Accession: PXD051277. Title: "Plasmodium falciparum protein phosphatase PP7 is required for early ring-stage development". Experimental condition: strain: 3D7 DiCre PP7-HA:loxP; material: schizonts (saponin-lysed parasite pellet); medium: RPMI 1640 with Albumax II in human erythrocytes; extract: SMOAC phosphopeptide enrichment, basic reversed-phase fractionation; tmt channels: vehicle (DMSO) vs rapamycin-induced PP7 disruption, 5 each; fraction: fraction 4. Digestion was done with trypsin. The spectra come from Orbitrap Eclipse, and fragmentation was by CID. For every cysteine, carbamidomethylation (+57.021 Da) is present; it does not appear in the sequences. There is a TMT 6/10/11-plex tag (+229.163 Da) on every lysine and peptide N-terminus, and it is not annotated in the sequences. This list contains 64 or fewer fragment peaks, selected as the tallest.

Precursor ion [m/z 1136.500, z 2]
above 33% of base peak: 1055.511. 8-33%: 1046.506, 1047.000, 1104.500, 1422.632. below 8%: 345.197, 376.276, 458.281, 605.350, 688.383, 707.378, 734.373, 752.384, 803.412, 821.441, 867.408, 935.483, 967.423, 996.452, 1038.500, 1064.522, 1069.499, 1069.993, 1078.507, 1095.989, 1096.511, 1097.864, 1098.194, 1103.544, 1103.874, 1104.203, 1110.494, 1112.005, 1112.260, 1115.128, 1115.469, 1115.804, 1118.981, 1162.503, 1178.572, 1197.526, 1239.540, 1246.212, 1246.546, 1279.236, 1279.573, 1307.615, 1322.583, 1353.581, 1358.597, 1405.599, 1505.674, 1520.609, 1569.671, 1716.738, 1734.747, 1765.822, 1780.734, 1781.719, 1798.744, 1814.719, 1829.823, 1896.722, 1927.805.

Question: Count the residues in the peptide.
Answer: The peptide is 14 residues long.

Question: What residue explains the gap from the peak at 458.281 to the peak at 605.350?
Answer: The spacing of 147.069 matches phenylalanine (F), whose residue mass is 147.068.

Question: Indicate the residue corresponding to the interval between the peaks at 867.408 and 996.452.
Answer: They sit 129.044 apart, and that matches glutamate (E) (residue mass 129.043).

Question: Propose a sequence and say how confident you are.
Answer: DLFFS[Phospho]NENEDM[Oxidation]NDK
How sure: very high

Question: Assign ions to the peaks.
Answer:
* 345.197 = b1+
* 376.276 = y1+
* 458.281 = b2+
* 605.350 = b3+
* 688.383 = y4-CH4SO+
* 734.373 = y4-H2O+
* 752.384 = y4+
* 803.412 = y5-CH4SO+
* 821.441 = b5-H3PO4+
* 867.408 = y5+
* 935.483 = b6-H3PO4+
* 996.452 = y6+
* 1064.522 = b7-H3PO4+
* 1104.500 = parent-CH4SO++
* 1110.494 = y7+
* 1162.503 = b7+
* 1178.572 = b8-H3PO4+
* 1239.540 = y8+
* 1307.615 = b9-H3PO4+
* 1353.581 = y9+
* 1405.599 = b9+
* 1422.632 = b10-H3PO4+
* 1520.609 = b10+
* 1569.671 = b11-H3PO4+
* 1716.738 = y12-H3PO4+
* 1798.744 = b13-H3PO4+
* 1814.719 = y12+
* 1829.823 = y13-H3PO4+
* 1896.722 = b13+
* 1927.805 = y13+

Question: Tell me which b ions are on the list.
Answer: b1, b2, b3, b7, b9, b10 and b13.